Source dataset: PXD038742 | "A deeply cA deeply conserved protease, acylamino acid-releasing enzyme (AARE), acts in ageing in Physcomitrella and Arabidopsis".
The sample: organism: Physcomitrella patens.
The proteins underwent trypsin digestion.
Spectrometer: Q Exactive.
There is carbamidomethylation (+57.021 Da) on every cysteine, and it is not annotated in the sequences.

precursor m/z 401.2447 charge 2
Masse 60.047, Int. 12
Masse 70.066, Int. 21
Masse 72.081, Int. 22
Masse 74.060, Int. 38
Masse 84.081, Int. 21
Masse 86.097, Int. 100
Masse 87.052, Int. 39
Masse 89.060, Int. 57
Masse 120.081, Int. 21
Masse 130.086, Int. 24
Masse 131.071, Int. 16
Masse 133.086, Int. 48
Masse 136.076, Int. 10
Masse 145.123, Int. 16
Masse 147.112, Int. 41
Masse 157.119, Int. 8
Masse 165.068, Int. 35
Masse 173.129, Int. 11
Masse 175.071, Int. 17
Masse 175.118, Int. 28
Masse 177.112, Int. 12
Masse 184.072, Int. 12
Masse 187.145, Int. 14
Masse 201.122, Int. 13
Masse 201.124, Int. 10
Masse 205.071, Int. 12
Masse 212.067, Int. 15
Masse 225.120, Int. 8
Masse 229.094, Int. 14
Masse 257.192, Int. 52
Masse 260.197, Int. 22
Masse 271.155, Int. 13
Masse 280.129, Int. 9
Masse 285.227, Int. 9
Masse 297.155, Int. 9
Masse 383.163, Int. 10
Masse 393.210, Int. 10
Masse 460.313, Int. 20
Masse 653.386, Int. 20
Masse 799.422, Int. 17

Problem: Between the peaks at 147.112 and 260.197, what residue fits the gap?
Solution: The residue matching the gap of 113.085 is leucine or isoleucine (L/I), residue mass 113.084.

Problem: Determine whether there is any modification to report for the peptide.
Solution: None.

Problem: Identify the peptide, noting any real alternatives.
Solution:
- NNISLLK (95%)

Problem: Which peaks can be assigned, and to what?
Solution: 84.081 [K-NH3 immonium], 86.097 [L/I immonium], 130.086 [y1-NH3], 147.112 [y1], 212.067 [b2-NH3], 229.094 [b2], 260.197 [y2], 460.313 [y4]

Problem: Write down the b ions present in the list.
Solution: b2.

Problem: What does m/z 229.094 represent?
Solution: At m/z 229.094: b2, corresponding to the first 2 residues (NN), charge 1+.